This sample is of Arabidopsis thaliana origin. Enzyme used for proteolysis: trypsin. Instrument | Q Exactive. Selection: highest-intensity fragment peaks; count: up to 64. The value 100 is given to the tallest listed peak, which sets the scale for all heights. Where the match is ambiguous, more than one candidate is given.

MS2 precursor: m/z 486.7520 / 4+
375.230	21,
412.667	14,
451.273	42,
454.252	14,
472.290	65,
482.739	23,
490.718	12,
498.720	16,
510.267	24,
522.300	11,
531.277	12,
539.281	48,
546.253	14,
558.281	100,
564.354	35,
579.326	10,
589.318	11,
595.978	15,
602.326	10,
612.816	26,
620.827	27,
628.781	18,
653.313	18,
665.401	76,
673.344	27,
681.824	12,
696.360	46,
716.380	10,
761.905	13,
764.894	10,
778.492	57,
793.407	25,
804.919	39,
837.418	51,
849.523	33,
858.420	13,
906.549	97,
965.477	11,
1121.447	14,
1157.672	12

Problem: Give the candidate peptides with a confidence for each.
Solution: ASISGHSM(ox)GGHGALTIYLR 0.99

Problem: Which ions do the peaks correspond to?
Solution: 451.273 y3, 510.267 y14 3+, 522.300 y9 2+, 558.281 y16 3+, 564.354 y4, 579.326 y11 2+, 595.978 y17 3+, 665.401 y5, 681.824 b15-H2O 2+, 696.360 y13 2+, 764.894 y14 2+, 778.492 y6, 793.407 y15 2+, 849.523 y7, 906.549 y8, 1157.672 y11

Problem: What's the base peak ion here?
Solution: m/z 558.281, ion y16 3+, the last 16 residues (SGHSMGGHGALTIYLR), charge 3+.

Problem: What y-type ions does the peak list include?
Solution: y3, y4, y5, y6, y7, y8, y9, y11, y13, y14, y15, y16 and y17.

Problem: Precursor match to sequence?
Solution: By calculation the m/z is 486.7494, which means an error of +5.4 ppm.

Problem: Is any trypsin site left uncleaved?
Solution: No.